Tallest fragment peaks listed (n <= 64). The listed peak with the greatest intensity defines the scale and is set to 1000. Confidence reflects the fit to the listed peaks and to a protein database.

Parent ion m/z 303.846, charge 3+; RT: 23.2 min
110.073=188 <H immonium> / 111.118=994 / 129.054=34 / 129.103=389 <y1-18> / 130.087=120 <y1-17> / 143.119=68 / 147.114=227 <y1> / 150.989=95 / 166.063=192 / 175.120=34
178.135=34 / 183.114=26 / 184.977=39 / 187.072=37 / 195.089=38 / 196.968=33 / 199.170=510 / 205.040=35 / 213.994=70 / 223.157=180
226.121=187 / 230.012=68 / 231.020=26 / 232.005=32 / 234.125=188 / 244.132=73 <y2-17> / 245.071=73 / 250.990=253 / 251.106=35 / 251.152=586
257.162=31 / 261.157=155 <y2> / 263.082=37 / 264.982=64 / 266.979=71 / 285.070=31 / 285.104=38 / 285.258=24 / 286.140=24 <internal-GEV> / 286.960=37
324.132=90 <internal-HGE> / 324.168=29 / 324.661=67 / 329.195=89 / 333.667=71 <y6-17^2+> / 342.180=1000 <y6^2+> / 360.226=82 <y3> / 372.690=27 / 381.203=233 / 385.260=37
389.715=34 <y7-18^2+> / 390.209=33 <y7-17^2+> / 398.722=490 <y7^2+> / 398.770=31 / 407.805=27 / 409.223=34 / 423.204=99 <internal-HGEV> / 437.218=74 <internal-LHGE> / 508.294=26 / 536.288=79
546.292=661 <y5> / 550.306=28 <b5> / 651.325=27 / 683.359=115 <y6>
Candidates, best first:
#1 ILHGEVNK [0.99]
Molecular formula: C40H68N12O12
Bond coverage: 6 of 7
From protein: Nucleoporin-62 C-terminal-like protein (NUP62CL, Q9H1M0)
Residues: 118-125
Taxon: Homo sapiens
Measured neutral mass: 908.516 Da
Stretches of unproven order: G4-E5

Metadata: The origin of the sample is Homo sapiens. The protease here was trypsin. Fragmentation method: HCD.